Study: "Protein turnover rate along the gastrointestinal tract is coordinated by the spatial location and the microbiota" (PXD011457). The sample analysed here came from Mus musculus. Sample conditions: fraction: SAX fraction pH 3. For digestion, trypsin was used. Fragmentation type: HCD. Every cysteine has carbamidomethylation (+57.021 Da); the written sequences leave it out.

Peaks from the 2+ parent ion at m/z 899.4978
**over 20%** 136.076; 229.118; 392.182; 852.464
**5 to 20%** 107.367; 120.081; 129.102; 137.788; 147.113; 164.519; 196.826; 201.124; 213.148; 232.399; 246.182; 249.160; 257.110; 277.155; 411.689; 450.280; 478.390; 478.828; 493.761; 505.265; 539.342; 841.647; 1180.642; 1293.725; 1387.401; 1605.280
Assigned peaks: 129.102 is y1-H2O, 136.076 is immonium Y, 147.113 is y1, 201.124 is a2, 229.118 is b2, 246.182 is y2, 249.160 is int LY-CO, 277.155 is int LY, 392.182 is b3, 505.265 is b4, 539.342 is y4, 852.464 is y7, 1180.642 is y11, 1293.725 is y12
Assignment: DLYILTGAVPSEHRVK (0.99)
Mods: none
Chemical formula: C81H132N22O24
Error: +1.4 ppm
Matched intensity: 70%
Protein: Endonuclease domain-containing 1 protein (Endod1, Q8C522)
Residues: 195-210
Species: Mus musculus
Residues the ladder does not order: D1-L2, T6-V9, P10-E12, H13-R14